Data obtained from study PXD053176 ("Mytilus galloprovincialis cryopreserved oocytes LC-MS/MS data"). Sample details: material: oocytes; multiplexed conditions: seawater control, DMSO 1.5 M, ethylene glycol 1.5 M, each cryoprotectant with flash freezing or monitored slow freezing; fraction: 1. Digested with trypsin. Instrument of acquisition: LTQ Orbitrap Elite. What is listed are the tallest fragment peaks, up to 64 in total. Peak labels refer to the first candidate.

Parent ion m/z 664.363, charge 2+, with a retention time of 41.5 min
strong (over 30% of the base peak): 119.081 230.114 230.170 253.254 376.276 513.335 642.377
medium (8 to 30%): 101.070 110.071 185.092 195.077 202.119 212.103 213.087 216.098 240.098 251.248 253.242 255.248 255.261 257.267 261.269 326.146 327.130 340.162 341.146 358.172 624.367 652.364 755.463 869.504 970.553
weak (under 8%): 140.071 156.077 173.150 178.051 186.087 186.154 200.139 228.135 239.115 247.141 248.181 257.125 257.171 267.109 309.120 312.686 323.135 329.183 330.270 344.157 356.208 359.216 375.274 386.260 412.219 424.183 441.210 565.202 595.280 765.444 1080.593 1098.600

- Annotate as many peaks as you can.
  513.335,y2
376.276,y1
230.114,b2
642.377,y3
230.170,whole tag
755.463,y4
624.367,y3-H2O
212.103,b2-H2O
869.504,y5
216.098,TN internal
101.070,immonium Q
358.172,b3
110.071,immonium H
202.119,a2
970.553,y6
341.146,b3-NH3
213.087,b2-NH3
326.146,QTN-H2O internal
340.162,b3-H2O
200.139,NI-CO internal
344.157,QTN internal
239.115,EH-CO internal
257.125,QQ internal
267.109,EH internal
1080.593,y7-H2O
329.183,TNI internal
441.210,b4-H2O
228.135,NI internal

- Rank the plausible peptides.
  #1 TQQTNIEHK[+229.1629] (high)

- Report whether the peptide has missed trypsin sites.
  Zero.

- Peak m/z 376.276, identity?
  That peak, m/z 376.276, is y1: the last residue (K), charge 1+.